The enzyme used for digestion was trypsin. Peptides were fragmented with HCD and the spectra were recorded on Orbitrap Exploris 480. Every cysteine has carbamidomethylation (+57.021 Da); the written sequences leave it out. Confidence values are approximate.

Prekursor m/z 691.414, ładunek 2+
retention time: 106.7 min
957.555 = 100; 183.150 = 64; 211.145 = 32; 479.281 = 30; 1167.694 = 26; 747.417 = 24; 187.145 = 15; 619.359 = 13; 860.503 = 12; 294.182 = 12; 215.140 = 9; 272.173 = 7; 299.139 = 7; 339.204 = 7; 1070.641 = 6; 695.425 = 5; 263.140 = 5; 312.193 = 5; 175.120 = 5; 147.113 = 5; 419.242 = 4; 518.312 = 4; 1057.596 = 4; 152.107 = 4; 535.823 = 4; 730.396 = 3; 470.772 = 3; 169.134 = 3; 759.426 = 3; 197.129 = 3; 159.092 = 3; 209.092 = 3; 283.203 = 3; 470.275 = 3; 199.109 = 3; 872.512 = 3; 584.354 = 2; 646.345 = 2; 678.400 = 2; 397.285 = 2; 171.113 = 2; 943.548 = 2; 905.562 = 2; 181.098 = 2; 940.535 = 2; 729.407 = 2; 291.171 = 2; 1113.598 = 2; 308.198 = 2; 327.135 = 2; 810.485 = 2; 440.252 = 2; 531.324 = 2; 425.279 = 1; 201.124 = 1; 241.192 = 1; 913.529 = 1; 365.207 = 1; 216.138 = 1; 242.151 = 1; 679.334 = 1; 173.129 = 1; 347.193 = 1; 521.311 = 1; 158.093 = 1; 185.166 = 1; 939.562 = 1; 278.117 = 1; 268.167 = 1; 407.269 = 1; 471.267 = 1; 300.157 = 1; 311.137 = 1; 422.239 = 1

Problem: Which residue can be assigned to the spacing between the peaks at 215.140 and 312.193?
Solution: That is a gap of 97.053, so it matches proline (P) (residue mass 97.053).

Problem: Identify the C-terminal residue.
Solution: F (phenylalanine).

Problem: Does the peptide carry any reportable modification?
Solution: No, there is none to report.

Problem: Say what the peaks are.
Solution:
mz,ion
263.14,y2
419.24,y3
518.31,y4
619.36,y5
747.42,y6
860.50,y7
957.56,y8
479.28,y8^2
1070.64,y9
535.82,y9^2
1167.69,y10
584.35,y10^2
215.14,b2
312.19,b3
425.28,b4
729.41,y6-H2O
730.40,y6-NH3
365.21,y6-H2O^2
422.24,y7-NH3^2
940.54,y8-NH3
470.28,y8-H2O^2
470.77,y8-NH3^2
197.13,b2-H2O
294.18,b3-H2O
407.27,b4-H2O
187.15,a2
397.29,a4
171.11,internal TP-CO
173.13,internal TV-CO
181.10,internal TP-H2O
183.15,internal PL-CO
199.11,internal TP
201.12,internal TV
211.15,internal PL
242.15,internal LQ
308.20,internal PLP
339.20,internal PLQ
440.25,internal PLQT
695.43,internal PLQTVR

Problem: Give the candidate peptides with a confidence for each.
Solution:
  LTPLPLQTVRPF, probability 99%

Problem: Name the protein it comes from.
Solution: Double-strand break repair protein (MRE11, Q9GZJ8), residues 295 to 306.

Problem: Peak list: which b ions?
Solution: b2, b3 and b4.

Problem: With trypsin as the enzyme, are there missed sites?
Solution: Zero.